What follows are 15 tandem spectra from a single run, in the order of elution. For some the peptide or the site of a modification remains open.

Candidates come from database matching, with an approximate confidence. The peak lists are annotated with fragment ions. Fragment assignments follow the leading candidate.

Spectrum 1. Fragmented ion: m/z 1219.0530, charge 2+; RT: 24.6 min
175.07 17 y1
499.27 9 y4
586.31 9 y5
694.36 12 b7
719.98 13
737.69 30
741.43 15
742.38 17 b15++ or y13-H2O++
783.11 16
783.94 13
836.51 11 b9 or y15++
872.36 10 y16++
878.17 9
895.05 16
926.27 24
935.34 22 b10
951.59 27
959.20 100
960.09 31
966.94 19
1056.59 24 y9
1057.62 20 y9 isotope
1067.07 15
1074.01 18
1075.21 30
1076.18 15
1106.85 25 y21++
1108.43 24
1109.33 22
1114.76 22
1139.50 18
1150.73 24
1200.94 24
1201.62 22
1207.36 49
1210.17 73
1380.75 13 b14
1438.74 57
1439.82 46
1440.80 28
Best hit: HSGGHFAAAVQAMDCETHSPQVR picked at isotope +1 [90%]

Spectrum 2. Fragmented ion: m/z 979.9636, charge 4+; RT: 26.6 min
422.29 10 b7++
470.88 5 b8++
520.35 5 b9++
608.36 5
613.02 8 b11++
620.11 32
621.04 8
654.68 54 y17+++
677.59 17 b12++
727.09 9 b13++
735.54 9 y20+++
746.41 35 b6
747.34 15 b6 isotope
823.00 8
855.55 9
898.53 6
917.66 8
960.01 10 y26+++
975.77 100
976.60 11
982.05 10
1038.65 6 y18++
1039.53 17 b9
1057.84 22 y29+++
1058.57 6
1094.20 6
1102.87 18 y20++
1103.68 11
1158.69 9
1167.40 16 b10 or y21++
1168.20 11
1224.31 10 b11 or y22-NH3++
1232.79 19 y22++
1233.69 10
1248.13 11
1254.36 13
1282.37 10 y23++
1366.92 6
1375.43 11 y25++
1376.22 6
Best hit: RPQYSNPPVQGEVMEGADNQGAGEQGRPVRQNMYR picked at isotope +1 [30%]; else RPQYSNPPVQGEVMEGADNQGAGEQ(deam)GRPVRQNMYR [10%]; else RPQYSNPPVQGEVMEGADNQGAGEQGRPVRQ(deam)NMYR [10%]; else RPQYSNPPVQGEVMEGADNQGAGEQGRPVRQN(deam)MYR [10%]

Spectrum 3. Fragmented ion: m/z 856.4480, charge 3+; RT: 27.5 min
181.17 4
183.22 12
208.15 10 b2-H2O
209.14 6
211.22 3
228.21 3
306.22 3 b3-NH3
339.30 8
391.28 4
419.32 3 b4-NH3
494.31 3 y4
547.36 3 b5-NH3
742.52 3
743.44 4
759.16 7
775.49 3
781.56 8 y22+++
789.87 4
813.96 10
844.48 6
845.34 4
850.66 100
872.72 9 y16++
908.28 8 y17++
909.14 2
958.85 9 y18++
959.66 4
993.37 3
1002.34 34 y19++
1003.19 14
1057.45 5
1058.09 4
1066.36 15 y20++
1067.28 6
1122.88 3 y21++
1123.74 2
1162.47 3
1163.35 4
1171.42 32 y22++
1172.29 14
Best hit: QPPIQSTAGAVPVRNEKGEISMEK picked at isotope +1 [25%]; else QPPIQSTAGAVPVRN(deam)EKGEISMEK [10%]

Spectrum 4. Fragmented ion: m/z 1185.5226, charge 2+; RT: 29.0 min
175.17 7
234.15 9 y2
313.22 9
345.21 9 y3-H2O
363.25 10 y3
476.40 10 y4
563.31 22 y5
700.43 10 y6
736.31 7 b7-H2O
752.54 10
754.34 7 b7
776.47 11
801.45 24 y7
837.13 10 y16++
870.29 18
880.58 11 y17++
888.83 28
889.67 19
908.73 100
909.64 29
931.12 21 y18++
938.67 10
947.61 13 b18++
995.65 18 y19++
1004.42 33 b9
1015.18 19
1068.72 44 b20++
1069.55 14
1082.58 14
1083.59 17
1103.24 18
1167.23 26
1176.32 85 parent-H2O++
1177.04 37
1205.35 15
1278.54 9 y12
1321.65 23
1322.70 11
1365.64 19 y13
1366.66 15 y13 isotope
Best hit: YCIETSGIHSSGSMDTHSLESK picked at isotope +1 [99%]

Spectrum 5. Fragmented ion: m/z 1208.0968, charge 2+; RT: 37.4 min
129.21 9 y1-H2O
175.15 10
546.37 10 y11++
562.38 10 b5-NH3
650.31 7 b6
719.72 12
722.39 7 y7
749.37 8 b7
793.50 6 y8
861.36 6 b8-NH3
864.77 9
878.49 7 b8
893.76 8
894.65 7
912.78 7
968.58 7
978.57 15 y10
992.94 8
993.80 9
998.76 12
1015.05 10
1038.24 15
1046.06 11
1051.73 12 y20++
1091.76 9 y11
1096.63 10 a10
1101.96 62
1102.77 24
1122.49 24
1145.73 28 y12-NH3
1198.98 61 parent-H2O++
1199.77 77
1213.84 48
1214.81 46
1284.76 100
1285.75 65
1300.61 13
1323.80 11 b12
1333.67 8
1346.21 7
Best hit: QALHEAVEMDQAIGKAGAMTSQK picked at isotope +1 [90%]

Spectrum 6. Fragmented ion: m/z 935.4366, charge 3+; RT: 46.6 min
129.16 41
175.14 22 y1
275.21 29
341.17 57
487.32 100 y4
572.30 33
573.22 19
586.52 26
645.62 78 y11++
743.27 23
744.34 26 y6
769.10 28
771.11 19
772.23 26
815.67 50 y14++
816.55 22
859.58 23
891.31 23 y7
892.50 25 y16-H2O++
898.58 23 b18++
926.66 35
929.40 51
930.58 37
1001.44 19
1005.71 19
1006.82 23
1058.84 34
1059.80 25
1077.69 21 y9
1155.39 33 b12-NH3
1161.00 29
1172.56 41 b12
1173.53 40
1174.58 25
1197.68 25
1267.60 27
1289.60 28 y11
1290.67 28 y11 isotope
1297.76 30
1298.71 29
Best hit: GDAEGPARMDATPQDPDADFQELAKR picked at isotope +3 [90%]

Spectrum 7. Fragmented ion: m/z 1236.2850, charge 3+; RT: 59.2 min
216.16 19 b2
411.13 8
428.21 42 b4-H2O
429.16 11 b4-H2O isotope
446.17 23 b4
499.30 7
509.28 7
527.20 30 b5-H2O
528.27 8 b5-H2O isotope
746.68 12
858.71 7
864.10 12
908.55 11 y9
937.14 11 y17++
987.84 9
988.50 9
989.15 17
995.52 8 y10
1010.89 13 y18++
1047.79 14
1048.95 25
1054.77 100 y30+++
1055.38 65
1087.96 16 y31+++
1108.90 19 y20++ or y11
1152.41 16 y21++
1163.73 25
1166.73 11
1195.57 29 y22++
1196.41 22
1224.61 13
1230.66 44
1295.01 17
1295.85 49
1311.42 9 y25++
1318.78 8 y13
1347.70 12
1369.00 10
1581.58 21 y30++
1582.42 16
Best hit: NTETVPSQNNSGSSSPVFNFRHPLLSPGGPQSPLR picked at isotope +1 [70%]; else NTETVPSQ(deam)NNSGSSSPVFNFRHPLLSPGGPQSPLR [15%]

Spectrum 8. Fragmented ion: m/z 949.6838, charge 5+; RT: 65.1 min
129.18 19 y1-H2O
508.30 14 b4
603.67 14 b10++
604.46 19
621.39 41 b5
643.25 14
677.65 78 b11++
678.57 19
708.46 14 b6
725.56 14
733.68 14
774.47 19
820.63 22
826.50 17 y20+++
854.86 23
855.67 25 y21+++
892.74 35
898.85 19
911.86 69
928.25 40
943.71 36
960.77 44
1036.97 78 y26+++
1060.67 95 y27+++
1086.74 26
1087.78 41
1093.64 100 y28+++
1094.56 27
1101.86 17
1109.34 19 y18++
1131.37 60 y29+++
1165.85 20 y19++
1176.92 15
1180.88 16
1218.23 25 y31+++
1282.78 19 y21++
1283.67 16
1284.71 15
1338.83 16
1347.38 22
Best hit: HQELLSQQQNFIVATQSVQSFLDQHSHNLTPEERQKLQEK picked at isotope +1 [70%]; else HQELLSQQQNFIVATQSVQSFLDQHSHN(deam)LTPEERQKLQEK [5%]

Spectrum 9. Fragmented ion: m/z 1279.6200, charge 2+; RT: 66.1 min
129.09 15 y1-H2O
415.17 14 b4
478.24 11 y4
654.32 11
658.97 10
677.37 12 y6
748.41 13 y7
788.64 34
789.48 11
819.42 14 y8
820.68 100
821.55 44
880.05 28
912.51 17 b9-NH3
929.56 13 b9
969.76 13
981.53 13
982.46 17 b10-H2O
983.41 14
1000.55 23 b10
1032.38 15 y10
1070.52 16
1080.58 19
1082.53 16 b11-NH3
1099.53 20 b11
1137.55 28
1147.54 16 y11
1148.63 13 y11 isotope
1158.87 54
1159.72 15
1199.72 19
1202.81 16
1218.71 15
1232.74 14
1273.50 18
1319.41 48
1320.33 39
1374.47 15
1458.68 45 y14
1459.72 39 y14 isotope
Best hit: TANQTLDGQAVPDVDVNAAAQVCEK picked at isotope +1 [90%]

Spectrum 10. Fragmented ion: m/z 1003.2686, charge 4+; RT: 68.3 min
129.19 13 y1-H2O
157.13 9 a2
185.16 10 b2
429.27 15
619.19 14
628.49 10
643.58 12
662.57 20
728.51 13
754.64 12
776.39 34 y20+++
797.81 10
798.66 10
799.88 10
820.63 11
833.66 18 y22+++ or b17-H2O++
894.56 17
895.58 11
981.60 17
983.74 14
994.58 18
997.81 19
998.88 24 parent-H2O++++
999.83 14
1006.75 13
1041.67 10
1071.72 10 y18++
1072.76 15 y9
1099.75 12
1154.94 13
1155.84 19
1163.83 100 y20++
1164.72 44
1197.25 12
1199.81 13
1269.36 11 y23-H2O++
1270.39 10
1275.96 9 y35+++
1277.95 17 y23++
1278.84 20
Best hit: SPPVQPHTPVTISLGTAPSLQNNQPVEFNHAINYVNK picked at isotope +1 [25%]; else SPPVQ(deam)PHTPVTISLGTAPSLQNNQPVEFNHAINYVNK [15%]

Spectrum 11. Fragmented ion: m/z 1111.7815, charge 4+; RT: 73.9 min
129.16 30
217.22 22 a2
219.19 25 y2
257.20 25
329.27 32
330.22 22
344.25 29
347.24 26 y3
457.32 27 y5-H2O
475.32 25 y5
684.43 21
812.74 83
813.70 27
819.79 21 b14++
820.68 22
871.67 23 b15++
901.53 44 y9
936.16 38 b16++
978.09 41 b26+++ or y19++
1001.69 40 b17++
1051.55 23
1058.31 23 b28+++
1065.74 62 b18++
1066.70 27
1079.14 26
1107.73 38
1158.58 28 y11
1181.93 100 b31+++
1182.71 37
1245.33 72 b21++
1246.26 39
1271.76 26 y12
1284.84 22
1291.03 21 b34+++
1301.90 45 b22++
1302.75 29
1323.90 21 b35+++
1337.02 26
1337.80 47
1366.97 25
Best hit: MIEEEQKNHLSGEICEMQTEELAGNSQILKEPETVGAQSI picked at isotope +1 [80%]

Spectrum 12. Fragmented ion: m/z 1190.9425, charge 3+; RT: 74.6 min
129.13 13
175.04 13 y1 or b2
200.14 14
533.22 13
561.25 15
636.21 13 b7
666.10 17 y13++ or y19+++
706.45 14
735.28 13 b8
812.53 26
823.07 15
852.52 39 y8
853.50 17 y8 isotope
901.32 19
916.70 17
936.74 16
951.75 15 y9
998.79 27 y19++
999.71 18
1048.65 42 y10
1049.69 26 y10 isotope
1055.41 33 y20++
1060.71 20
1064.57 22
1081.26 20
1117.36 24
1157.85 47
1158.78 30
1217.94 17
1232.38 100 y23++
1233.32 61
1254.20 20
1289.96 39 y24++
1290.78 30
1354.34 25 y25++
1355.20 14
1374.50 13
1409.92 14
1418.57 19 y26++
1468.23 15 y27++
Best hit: SSTSSGEVQEDPQELRPVPDTPGQPVPAVSLLPR picked at isotope +1 [85%]

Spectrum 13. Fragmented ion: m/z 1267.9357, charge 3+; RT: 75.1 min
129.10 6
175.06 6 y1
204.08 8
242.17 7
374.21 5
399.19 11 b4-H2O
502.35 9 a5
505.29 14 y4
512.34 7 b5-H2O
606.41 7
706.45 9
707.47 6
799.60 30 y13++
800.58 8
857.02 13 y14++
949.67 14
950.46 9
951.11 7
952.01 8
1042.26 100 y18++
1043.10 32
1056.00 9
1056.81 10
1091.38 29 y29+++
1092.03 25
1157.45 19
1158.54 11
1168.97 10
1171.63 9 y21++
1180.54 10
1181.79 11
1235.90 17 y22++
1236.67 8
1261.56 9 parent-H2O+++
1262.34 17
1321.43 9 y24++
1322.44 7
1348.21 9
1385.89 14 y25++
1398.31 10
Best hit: ISESIPYLKEGIESGDPGTDDGRFYFHLGDAMQR picked at isotope +1 [90%]

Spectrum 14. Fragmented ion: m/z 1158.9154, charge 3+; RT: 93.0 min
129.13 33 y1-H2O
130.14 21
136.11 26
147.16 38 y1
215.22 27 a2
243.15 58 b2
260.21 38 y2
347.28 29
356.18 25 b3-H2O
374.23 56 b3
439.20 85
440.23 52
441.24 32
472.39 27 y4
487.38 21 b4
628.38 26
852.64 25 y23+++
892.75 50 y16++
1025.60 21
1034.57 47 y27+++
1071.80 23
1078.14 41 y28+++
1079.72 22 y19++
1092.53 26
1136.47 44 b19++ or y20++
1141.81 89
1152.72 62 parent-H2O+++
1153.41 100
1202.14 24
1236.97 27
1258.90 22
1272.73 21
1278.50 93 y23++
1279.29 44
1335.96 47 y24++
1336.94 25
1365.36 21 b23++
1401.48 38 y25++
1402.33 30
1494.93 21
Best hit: ELMLWMDGINLQMDAQERPRDVSSADLVIK picked at isotope +1 [60%]; else ELMLWMDGIN(deam)LQMDAQERPRDVSSADLVIK [20%]; else ELMLWMDGINLQMDAQ(deam)ERPRDVSSADLVIK [5%]

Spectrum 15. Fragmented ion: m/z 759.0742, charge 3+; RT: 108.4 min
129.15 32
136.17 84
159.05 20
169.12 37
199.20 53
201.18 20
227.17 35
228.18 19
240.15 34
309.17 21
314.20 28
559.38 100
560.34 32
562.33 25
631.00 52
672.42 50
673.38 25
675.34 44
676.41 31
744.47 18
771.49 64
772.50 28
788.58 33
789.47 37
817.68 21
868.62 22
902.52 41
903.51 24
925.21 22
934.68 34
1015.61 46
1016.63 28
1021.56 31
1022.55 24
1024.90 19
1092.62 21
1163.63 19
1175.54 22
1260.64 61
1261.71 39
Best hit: no reliable match

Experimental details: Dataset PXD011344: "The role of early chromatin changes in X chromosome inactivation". The sample was obtained from Mus musculus. The sample: strain: TX1072 female embryonic stem cell line or derived clone; material: embryonic stem cell nuclear extract; extract: anti-FLAG immunoprecipitation, on-bead digest. Proteolysis was carried out with trypsin. MS2 spectra: HCD, acquired on Orbitrap Fusion. Fragment tolerance: 0.5 m/z.